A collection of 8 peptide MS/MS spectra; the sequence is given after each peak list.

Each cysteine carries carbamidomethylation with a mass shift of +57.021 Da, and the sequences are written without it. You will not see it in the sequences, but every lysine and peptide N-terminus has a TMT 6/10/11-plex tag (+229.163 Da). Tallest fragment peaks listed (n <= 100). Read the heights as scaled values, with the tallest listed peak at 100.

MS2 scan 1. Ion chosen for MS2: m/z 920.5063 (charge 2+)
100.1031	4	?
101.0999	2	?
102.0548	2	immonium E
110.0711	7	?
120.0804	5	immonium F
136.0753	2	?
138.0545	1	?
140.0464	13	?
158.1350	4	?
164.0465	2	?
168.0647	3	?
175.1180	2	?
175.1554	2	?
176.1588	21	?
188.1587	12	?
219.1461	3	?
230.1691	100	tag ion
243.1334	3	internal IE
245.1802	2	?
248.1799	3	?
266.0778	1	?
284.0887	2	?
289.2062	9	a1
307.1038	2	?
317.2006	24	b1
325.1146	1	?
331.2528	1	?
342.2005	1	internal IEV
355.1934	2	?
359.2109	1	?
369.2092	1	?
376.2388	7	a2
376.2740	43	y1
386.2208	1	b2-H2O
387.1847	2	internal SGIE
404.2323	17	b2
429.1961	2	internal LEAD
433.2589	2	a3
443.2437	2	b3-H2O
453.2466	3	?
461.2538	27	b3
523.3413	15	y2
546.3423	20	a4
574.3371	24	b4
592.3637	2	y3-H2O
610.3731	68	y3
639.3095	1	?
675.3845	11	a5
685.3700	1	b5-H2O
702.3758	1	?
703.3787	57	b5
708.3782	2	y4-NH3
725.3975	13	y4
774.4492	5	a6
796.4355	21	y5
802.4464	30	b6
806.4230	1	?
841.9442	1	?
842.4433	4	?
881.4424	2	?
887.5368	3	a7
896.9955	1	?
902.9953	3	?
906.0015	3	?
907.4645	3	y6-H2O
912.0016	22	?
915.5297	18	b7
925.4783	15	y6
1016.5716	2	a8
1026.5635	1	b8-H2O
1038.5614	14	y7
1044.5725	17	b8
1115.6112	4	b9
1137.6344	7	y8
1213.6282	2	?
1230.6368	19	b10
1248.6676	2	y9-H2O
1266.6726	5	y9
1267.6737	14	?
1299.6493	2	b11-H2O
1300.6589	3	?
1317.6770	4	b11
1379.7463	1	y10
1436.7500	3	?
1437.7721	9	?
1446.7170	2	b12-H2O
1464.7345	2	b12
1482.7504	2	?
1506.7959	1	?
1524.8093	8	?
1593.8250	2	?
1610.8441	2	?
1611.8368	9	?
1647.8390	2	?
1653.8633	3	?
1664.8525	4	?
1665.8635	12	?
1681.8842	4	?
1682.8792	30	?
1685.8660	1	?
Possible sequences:
#1 SSGIEVLEADSFK, 0.99
Formula: C76[13C]8H136N16[15N]2O27
Bond coverage: 12 of 12
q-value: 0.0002
Source protein: Trafficking protein particle complex subunit (NEMVEDRAFT_v1g234646, A7RYC9)
Measured neutral mass: 1838.998 Da

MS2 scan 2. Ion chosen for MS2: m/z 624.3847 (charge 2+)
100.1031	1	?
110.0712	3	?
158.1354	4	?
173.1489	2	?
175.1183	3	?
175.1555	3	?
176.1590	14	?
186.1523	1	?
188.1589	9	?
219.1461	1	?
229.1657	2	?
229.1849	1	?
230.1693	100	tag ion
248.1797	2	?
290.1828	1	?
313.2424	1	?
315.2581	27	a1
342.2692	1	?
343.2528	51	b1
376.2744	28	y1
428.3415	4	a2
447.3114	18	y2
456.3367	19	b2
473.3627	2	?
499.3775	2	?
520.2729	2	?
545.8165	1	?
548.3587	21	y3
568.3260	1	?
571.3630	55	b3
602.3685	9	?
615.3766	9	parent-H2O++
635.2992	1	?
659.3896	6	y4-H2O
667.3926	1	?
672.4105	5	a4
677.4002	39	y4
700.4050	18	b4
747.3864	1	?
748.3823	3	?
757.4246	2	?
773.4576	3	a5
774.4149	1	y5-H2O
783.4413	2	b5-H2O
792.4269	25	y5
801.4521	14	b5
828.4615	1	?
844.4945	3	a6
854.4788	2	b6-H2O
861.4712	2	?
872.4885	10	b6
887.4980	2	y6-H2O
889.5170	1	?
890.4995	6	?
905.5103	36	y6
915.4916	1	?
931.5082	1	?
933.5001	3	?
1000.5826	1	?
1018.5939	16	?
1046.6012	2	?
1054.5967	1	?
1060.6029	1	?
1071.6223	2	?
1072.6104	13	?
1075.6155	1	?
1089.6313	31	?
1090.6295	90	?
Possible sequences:
#1 LLDETAK, 0.99
Formula: C50[13C]8H100N10[15N]2O17
Bond coverage: 6 of 6
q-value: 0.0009
Source protein: Lamin (NEMVEDRAFT_v1g170348, A7SGD1)
Measured neutral mass: 1246.755 Da

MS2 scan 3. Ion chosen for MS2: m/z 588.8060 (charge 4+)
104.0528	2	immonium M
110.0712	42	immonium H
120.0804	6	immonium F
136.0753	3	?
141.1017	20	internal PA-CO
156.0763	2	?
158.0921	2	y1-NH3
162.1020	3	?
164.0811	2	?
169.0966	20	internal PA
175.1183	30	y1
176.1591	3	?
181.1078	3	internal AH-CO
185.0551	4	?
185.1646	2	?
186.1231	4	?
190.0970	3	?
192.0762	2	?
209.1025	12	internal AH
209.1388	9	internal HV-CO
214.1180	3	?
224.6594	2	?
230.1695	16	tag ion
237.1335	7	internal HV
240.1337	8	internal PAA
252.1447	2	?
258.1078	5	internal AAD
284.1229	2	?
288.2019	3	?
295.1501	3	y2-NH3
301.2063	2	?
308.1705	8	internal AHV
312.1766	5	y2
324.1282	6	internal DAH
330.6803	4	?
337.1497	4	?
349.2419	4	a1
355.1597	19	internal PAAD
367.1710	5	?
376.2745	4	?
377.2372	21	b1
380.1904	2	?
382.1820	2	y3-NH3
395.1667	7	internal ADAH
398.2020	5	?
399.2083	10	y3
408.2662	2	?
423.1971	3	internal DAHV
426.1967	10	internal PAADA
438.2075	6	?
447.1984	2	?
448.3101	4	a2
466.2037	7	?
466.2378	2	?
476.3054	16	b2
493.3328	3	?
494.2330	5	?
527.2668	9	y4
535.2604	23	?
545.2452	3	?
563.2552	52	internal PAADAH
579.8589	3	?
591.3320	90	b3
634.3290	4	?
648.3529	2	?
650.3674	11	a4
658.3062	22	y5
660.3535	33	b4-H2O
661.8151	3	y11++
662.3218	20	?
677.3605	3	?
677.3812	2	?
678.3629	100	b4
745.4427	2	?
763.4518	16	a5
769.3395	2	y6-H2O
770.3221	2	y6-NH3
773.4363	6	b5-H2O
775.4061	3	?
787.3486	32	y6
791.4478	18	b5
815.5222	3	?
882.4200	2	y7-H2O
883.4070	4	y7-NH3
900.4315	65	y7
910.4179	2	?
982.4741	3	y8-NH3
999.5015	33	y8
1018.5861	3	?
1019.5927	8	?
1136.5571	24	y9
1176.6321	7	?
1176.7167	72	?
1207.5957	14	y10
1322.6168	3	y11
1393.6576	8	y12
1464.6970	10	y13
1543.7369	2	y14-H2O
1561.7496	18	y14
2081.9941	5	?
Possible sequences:
#1 FVDSLPAADAHVIEMQSHR, 0.99
Formula: C100[13C]4H163N28[15N]O31S
Bond coverage: 18 of 18
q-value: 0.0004
Source protein: Transcription elongation factor, mitochondrial (NEMVEDRAFT_v1g245243, A7SH52)
Measured neutral mass: 2351.195 Da

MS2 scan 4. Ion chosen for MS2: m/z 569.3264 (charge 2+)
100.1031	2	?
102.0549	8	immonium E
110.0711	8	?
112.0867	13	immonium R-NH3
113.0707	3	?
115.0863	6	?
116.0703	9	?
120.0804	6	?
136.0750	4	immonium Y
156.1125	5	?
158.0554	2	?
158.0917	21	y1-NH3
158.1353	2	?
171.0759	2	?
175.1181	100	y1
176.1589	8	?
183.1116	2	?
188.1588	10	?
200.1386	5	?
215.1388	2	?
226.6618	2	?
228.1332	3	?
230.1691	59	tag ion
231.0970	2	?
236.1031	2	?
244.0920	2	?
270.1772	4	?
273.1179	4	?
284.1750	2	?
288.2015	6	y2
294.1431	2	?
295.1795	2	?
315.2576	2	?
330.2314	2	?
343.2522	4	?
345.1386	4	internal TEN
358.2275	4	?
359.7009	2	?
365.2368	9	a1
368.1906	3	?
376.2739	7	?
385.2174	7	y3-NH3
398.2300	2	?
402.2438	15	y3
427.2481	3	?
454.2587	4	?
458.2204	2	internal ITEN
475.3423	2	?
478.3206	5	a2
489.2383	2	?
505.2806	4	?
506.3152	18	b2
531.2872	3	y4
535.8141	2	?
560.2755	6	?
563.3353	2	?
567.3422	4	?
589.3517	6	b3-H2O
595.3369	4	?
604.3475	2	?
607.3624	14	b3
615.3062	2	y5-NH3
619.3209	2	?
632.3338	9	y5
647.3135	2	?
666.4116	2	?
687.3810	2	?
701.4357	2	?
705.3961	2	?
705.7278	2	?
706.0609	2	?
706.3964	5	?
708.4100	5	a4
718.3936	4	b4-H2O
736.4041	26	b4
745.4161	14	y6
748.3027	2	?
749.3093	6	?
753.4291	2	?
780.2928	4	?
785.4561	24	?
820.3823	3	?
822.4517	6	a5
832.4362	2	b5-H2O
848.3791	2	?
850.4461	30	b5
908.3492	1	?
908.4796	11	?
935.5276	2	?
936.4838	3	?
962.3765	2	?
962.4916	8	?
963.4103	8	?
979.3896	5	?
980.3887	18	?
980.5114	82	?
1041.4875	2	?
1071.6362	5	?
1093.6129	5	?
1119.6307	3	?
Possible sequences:
#1 YITENLR, 0.99
Formula: C48[13C]4H85N12[15N]O15
Bond coverage: 6 of 6
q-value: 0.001
Source protein: C2H2-type domain-containing protein (NEMVEDRAFT_v1g241602, A7RYP1)
Measured neutral mass: 1136.638 Da

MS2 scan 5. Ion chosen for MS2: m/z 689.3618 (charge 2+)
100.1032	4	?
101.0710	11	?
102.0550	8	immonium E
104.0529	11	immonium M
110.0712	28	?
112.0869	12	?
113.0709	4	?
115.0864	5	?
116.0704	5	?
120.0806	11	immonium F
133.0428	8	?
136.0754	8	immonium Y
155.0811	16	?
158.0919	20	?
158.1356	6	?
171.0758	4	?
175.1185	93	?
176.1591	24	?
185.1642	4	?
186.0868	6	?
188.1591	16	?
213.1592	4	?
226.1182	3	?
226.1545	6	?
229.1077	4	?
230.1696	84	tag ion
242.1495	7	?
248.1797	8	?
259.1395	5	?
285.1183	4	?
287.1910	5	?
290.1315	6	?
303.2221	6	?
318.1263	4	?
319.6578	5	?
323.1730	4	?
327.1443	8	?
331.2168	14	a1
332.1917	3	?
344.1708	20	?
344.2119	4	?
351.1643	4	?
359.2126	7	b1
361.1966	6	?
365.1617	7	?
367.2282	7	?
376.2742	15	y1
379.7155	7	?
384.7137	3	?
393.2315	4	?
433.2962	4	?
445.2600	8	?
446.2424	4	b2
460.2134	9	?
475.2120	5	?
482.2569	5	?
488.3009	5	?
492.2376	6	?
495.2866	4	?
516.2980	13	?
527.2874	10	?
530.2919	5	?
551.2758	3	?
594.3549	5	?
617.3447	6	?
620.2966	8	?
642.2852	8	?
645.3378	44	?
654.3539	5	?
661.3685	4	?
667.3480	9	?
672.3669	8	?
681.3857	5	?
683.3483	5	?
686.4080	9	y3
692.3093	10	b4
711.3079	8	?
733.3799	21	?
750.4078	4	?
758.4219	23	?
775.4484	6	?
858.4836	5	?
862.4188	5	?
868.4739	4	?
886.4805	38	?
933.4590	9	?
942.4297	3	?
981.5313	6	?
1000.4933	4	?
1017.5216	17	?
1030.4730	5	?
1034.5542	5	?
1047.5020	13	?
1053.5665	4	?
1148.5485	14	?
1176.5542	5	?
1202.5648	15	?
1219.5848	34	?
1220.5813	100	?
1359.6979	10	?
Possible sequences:
#1 ESMDYFK, 0.90
Formula: C57[13C]8H98N10[15N]2O18S
Bond coverage: 4 of 6
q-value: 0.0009
Source protein: Transmembrane protein 135 N-terminal domain-containing protein (NEMVEDRAFT_v1g244288, A7SCF5)
Measured neutral mass: 1376.709 Da

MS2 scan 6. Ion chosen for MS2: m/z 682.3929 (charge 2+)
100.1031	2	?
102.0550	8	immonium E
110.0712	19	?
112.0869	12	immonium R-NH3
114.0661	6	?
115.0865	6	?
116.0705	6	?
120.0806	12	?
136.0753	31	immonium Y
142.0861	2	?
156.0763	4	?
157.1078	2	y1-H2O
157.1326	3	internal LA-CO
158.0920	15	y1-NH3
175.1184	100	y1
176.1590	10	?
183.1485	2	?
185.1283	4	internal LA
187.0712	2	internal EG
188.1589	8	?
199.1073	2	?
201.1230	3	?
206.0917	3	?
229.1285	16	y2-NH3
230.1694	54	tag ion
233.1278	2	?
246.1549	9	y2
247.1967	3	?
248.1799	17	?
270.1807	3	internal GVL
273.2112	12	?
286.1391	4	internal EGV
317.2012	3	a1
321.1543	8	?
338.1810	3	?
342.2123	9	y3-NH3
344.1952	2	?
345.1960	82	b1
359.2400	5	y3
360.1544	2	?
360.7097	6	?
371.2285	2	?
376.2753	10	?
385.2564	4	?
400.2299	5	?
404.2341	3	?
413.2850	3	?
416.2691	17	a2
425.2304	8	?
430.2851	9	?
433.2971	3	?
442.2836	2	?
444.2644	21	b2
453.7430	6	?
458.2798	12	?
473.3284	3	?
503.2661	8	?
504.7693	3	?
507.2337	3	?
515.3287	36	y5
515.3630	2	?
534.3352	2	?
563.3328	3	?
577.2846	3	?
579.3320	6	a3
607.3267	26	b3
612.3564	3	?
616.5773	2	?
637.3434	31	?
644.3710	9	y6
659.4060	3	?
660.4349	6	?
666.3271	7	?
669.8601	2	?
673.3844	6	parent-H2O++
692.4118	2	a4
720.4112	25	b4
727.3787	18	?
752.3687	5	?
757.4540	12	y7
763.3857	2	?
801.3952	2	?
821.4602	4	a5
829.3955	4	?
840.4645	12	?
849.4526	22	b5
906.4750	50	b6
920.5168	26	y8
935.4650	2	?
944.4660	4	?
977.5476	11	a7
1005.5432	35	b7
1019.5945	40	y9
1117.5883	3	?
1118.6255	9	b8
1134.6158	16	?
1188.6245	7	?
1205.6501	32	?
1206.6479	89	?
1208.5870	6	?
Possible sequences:
#1 DVYLEGVLAR, 0.99
Formula: C59[13C]4H103N14[15N]O18
Bond coverage: 9 of 9
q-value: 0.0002
Source protein: RNB domain-containing protein (NEMVEDRAFT_v1g21213, A7S1B6)
Measured neutral mass: 1362.771 Da

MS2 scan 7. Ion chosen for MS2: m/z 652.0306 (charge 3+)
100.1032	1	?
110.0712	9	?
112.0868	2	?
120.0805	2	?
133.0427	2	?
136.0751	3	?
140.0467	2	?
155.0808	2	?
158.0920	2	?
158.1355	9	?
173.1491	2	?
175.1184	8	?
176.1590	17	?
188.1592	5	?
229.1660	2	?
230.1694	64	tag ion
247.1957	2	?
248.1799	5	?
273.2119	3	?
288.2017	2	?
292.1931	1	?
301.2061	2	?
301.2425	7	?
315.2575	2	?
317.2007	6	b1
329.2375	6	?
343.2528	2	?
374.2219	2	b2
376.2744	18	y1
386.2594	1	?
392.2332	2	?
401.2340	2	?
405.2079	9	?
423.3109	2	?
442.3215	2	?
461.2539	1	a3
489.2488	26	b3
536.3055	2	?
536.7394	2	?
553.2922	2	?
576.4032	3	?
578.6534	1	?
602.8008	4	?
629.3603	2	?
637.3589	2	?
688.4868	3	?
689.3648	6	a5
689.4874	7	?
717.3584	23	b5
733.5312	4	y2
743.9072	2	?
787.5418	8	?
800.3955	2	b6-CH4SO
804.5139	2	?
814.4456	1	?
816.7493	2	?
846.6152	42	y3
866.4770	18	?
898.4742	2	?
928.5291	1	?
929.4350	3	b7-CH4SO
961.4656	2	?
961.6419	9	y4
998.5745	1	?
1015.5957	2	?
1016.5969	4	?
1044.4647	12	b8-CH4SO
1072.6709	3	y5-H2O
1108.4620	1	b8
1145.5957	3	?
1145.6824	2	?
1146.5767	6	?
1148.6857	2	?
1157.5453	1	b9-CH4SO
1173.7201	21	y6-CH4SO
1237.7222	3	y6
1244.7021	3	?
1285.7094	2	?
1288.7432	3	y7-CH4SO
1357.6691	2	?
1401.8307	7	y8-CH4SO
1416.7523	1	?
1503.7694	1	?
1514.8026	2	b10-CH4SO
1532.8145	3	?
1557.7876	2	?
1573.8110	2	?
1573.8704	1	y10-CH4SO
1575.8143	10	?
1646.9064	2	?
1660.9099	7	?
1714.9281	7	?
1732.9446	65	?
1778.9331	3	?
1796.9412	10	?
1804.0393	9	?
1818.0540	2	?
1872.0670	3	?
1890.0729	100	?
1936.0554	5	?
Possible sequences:
#1 SGDIDM(ox)EDLKK, 0.99
Formula: C75[13C]12H147N16[15N]3O28S
Bond coverage: 8 of 10
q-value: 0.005
Measured neutral mass: 1953.070 Da

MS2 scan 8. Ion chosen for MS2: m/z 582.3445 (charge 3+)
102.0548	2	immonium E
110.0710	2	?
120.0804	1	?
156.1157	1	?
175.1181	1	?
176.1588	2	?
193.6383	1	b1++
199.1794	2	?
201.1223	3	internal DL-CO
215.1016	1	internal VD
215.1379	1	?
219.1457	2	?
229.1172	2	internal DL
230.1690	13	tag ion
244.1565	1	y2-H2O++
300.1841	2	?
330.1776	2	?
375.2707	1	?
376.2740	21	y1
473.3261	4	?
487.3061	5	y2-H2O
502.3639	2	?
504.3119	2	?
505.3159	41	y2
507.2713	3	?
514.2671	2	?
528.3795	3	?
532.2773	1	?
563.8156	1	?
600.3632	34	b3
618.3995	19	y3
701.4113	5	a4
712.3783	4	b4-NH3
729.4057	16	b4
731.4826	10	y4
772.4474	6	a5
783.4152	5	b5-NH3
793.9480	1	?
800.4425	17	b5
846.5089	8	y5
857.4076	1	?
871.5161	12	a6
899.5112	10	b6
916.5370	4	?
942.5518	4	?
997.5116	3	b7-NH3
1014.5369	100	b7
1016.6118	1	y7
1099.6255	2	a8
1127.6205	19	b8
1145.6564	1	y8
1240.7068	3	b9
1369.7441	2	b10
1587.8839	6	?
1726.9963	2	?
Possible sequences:
#1 RVDEAVDLIEK, 0.99
Formula: C71[13C]8H135N17[15N]2O24
Bond coverage: 9 of 10
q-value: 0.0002
Source protein: Gamma-soluble NSF attachment protein (NEMVEDRAFT_v1g245363, A7SHU4)
Measured neutral mass: 1744.012 Da

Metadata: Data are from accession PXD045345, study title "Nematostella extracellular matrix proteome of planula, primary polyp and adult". The sample was prepared from Nematostella vectensis. Peptides were produced with trypsin as the protease. Acquisition instrument: Q Exactive.